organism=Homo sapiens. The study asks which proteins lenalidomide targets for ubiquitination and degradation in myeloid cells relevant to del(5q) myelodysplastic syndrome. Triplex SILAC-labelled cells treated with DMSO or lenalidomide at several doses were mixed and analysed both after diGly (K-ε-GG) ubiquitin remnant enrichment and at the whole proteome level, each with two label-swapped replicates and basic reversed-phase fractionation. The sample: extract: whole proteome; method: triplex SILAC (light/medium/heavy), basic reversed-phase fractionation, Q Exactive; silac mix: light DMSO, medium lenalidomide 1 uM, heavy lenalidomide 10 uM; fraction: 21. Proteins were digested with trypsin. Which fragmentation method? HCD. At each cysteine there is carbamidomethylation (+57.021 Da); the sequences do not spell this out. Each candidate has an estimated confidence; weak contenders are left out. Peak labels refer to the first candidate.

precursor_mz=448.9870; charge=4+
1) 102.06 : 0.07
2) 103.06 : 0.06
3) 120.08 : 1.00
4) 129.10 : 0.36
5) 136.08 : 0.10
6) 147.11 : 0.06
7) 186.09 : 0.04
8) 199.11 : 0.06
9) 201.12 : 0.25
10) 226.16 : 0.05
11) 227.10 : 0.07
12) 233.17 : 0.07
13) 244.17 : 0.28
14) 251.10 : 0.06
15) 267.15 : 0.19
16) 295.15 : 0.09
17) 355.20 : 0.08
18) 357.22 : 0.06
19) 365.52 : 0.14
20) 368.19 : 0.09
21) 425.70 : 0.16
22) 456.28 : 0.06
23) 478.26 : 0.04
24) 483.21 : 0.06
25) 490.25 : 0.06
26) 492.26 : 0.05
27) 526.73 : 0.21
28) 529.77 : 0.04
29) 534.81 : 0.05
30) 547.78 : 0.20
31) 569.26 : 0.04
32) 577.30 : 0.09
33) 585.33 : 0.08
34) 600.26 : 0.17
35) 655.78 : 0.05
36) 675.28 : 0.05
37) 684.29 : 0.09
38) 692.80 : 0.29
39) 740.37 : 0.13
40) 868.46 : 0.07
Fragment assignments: E immonium = 102.06 | F immonium = 120.08 | y1-H2O = 129.10 | Y immonium = 136.08 | y1 = 147.11 | internal PE-CO = 199.11 | a2 = 201.12 | y2-H2O = 226.16 | internal PE = 227.10 | y2 = 244.17 | y3-H2O = 355.20 | b3 = 357.22 | y9+++ = 365.52 | b4 = 456.28 | y8-H2O++ = 490.25 | y9++ = 547.78 | y5 = 577.30 | b5 = 585.33 | y6 = 740.37 | y7 = 868.46
Best candidate: DLKVENPEKYGFEPK - 0.99
Modifications: none
Calculated mass: 1791.9043 Da
Mass error: +8.1 ppm
Bond coverage: 9 of 14
Measured neutral mass: 1791.919 Da
Order not shown by the fragments: D1-K3, P7-E8, G11-E13